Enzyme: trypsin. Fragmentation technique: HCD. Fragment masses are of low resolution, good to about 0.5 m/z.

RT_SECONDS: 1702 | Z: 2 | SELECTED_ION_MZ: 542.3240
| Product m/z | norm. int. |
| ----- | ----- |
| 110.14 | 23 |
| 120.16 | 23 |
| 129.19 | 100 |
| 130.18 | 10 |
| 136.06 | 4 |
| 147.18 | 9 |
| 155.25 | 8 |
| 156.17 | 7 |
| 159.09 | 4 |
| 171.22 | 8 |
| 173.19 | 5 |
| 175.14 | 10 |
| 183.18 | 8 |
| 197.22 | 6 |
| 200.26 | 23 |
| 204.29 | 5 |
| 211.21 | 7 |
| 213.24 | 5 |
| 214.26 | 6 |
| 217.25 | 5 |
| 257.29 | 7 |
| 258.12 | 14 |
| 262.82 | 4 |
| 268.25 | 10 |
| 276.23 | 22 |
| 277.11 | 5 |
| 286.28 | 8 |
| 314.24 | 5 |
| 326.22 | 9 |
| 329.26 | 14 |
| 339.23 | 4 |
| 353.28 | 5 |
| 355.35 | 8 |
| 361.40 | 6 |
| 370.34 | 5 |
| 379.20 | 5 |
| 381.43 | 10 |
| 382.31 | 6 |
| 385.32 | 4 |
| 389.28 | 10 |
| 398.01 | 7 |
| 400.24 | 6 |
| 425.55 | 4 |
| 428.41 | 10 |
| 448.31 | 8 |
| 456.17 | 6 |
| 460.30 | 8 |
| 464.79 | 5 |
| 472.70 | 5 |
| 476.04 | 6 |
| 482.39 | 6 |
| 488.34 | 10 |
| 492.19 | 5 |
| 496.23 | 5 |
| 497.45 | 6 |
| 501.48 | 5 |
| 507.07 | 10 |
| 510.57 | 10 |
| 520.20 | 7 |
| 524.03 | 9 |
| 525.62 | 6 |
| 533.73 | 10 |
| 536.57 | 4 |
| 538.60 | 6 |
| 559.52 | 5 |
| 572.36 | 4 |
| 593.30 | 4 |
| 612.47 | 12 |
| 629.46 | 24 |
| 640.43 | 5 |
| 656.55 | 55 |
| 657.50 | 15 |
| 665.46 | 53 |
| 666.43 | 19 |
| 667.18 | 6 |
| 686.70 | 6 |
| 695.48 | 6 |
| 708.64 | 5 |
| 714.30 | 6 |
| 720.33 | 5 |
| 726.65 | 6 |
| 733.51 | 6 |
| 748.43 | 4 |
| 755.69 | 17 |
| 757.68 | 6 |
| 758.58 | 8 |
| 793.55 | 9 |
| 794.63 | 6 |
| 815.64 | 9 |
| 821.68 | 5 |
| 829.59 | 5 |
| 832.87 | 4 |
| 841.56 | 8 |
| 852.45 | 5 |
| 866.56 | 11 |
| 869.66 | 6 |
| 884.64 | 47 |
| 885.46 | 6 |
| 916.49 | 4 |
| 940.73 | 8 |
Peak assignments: 147.18 -> y1 | 276.23 -> y2 | 389.28 -> y3 | 460.30 -> y4 | 559.52 -> y5 | 656.55 -> y6 | 755.69 -> y7 | 884.64 -> y8 | 507.07 -> y9^2+ | 200.26 -> b2 | 329.26 -> b3 | 428.41 -> b4 | 695.48 -> b7 | 129.19 -> y1-H2O | 866.56 -> y8-H2O | 183.18 -> b2-NH3 | 533.73 -> prec-H2O^2+ | 657.50 -> y6 13C | 885.46 -> y8 13C
Best hit: AKEVPVAIEK - 99%
Formula: C49H86N12O15
Calculated monoisotopic mass: 1082.6336 Da
Precursor mass error: -0.1 ppm
Bonds covered: 9 of 9
From protein: Small ribosomal subunit protein uS5 (rpsE, Q9RSL1)
Measured neutral mass: 1082.633 Da